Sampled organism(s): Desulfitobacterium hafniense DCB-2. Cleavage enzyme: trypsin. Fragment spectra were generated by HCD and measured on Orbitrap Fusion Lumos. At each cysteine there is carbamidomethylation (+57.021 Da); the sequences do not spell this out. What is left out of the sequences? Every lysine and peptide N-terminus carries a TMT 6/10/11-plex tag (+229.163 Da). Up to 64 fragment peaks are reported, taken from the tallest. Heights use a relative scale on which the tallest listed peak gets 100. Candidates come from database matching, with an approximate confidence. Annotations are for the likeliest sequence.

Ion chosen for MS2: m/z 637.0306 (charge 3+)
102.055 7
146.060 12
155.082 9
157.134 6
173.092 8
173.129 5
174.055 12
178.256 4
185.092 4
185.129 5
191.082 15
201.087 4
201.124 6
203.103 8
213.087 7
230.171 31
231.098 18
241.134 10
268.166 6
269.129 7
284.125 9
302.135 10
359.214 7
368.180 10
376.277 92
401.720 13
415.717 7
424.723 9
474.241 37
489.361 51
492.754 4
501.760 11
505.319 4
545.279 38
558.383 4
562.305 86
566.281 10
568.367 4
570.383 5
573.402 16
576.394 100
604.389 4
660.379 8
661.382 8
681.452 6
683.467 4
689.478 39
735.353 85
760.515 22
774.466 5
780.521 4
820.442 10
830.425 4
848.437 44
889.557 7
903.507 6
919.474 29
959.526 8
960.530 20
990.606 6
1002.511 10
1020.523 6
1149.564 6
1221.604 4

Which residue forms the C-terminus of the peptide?
K, that is, lysine.

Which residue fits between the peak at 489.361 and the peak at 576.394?
With a residue mass of 87.032, serine (S) matches the gap of 87.033.

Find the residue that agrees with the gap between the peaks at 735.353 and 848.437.
Gap of 113.084 observed, consistent with residue mass 113.084 for leucine or isoleucine (L/I).

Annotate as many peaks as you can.
ion	m/z
y1+ +K	376.277
y2+ +L	489.361
y3+ +S	576.394
y4+ +L	689.478
y5+ +A	760.515
y6+ +E	889.557
y7+ +T	990.606
b1+ +E	359.214
b2+ +D	474.241
b3+ +A	545.279
b4+ +W(+3.99)	735.353
b5+ +L	848.437
b6+ +A	919.474
b7+ +T	1020.523
b8+ +E	1149.564
y3-H2O+	558.383
b5-H2O+	830.425
b7-H2O+	1002.511
a5+	820.442
int AT-H2O	155.082
int LA-CO	157.134
int AT	173.092
int LS-CO	173.129
int LA	185.129
int EA	201.087
int LS	201.124
int TE-CO	203.103
int TE-H2O	213.087
int TE	231.098
int ATE-H2O	284.125
int ATE	302.135
imm. E	102.055
intact tag	230.171

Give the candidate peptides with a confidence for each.
#1 EDAW(+3.99)LATEALSLK	90%